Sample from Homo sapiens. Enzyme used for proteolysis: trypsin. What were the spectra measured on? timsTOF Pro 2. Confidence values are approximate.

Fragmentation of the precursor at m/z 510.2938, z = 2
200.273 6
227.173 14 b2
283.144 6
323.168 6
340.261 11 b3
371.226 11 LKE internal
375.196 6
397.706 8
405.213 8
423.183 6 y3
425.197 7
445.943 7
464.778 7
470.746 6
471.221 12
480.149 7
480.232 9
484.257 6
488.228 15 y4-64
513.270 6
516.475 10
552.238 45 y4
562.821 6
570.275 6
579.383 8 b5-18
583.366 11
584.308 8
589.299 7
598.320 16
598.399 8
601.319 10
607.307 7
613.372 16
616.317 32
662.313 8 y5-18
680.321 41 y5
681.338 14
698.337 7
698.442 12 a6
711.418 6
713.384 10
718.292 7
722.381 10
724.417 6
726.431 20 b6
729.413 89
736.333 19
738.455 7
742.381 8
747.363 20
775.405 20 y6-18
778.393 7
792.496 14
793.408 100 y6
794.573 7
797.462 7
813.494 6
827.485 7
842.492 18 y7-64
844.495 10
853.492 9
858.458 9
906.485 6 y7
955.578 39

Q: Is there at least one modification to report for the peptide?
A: Yes, as follows: oxidation on M7.

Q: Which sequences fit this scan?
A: LILKEEM(ox)K [confident, 99%]

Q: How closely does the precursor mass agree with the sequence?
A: Computed m/z 510.2939, giving -0.2 ppm error.